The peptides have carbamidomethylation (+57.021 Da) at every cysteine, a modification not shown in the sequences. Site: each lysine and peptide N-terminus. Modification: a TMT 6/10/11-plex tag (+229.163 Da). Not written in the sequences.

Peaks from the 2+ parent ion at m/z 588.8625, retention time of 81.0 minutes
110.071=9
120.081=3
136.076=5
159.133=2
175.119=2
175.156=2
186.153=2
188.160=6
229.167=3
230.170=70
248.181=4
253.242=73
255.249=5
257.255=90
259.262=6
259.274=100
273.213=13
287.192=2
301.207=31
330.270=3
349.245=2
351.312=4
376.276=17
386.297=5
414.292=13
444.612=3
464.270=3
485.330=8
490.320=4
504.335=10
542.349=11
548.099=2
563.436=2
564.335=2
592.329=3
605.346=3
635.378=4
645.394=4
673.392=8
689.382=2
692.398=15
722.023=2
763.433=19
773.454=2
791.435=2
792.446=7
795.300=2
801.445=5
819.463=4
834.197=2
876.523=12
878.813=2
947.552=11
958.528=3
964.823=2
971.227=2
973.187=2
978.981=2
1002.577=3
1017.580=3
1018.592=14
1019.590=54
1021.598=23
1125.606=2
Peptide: AIAGMQK
ID confidence: very high
Theoretical neutral mass: 1175.7102 Da
Precursor error: +0.2 ppm
Matched intensity: 34%
Bonds covered: 6 of 6
Measured neutral mass: 1175.710 Da
Order not fixed by the main ion series: none
Fragment matches:
ion	m/z
intact tag	230.170
a1	273.213
b1	301.207
y1	376.276
a2	386.297
b2	414.292
b3	485.330
y2	504.335
b4	542.349
y3	635.378
a5	645.394
b5	673.392
y4	692.398
y5	763.433
a6	773.454
b6	801.445
y6	876.523

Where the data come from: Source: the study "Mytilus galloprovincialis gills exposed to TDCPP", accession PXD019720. The sample analysed here came from Mytilus galloprovincialis. Sample conditions: run type: fraction series; material: gills; mixed conditions: control, solvent control (acetone) and TDCPP 10 µg/L at 7 and 28 days; extract: high pH reversed-phase peptide fraction; fraction: fraction 7. Enzyme: trypsin. Acquisition instrument: LTQ Orbitrap Elite.